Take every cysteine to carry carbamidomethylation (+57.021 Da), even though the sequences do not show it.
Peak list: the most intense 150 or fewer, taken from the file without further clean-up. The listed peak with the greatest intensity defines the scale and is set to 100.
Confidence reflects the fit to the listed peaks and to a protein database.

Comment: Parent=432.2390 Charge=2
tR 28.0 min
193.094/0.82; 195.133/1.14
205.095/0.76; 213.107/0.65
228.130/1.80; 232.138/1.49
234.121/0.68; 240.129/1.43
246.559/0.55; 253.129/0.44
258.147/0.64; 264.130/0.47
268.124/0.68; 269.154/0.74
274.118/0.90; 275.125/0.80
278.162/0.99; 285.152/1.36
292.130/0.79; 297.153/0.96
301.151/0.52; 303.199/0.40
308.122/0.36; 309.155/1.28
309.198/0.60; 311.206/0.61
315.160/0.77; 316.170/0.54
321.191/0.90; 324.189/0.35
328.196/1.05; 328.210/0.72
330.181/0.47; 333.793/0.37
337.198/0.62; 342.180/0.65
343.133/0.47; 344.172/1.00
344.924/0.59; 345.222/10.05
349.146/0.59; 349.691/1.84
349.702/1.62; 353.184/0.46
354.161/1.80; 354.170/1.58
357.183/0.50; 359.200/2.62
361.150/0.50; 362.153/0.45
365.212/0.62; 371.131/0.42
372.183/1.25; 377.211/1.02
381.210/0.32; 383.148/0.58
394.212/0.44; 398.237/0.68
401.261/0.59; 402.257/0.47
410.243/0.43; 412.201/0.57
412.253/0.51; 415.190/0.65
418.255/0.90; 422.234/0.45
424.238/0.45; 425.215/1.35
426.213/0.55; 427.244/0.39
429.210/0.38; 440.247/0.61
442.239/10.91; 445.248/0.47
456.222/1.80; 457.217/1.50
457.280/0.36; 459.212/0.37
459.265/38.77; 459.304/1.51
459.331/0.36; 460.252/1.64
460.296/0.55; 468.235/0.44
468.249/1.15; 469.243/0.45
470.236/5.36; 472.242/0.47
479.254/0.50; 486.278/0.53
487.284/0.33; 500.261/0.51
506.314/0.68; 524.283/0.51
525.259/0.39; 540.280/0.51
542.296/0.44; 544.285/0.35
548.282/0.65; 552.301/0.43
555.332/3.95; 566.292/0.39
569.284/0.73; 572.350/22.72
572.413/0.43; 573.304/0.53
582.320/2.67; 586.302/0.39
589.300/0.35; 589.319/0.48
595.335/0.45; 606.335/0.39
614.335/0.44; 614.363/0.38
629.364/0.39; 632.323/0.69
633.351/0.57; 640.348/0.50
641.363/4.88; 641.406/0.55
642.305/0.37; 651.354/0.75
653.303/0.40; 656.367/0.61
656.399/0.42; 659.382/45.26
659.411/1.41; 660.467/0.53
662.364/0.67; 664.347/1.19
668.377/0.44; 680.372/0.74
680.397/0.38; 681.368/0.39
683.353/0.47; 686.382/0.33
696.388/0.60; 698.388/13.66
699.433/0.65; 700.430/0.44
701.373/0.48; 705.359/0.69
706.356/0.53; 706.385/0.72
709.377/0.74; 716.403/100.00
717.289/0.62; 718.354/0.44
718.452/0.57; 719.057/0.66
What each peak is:
232.138 y2
345.222 y3
459.265 y4
572.350 y5
659.382 y6
716.403 y7
205.095 b2
292.130 b3
328.196 y3-NH3
442.239 y4-NH3
278.162 y5-NH3^2+
641.363 y6-H2O
321.191 y6-H2O^2+
698.388 y7-H2O
349.702 y7-H2O^2+
274.118 b3-H2O
614.335 b6-H2O
264.130 a3
285.152 int NIG
398.237 int LNIG
Putative peptide: FGSLNIGR - 0.99
Modifications: none
Molecular formula: C38H62N12O11
Theoretical neutral mass: 862.4661 Da
Precursor error: -3.1 ppm
Backbone bonds with an ion: 6 of 7
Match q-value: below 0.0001
Protein's organism: Caulobacter vibrioides
Measured neutral mass: 862.463 Da
Cleavage: one end was not made by the enzyme
Residues the ladder does not order: G7-R8

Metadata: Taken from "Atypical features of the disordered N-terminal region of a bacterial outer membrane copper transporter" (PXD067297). Sample organism: Caulobacter vibrioides NA1000. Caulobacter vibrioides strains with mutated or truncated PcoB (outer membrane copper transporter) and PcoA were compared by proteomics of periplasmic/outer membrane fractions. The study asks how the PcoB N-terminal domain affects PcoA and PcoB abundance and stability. Experimental condition: strain: NA1000; medium: PYE. The proteins underwent trypsin digestion. The data come from timsTOF Pro.